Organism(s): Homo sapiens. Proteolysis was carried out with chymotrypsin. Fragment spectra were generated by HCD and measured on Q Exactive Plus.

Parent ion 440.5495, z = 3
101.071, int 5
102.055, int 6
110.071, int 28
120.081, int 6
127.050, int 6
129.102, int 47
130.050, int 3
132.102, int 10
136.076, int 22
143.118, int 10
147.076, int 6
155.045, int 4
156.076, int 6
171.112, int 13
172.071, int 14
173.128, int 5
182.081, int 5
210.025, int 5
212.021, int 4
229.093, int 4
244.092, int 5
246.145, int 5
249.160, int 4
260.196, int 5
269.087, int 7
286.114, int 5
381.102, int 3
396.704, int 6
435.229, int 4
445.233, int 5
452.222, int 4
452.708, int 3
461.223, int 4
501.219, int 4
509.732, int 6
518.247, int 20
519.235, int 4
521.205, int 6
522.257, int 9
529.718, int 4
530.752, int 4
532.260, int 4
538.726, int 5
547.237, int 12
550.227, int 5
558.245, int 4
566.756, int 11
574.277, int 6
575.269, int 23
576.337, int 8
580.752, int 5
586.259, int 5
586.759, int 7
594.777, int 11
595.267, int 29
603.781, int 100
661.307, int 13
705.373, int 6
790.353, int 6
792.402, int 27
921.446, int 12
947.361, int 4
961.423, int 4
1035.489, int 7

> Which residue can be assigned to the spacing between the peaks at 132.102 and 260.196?
The difference is 128.094, which corresponds to lysine (K), residue mass 128.095.

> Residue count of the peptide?
A total of 11 residues.

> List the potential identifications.
LGNNESERC(+57.02)KL (99%)

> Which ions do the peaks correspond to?
102.055  immonium E
132.102  y1
143.118  a2
171.112  b2
172.071  internal GN
229.093  internal NN
244.092  internal NE
260.196  y2
286.114  internal GNN
396.704  y6^2+
445.233  internal RC(+57.02)K
452.222  y7-H2O^2+
452.708  y7-NH3^2+
461.223  y7^2+
509.732  y8-NH3^2+
518.247  y8^2+
566.756  y9-NH3^2+
574.277  internal ERC(+57.02)K
575.269  y9^2+
586.259  b10-NH3^2+
586.759  b10-NH3^2+ M+1
594.777  b10^2+
595.267  y10-NH3^2+
603.781  y10^2+
705.373  y5
792.402  y6
921.446  y7
1035.489  y8

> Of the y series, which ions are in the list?
y1, y2, y5, y6, y7, y8, y9 and y10.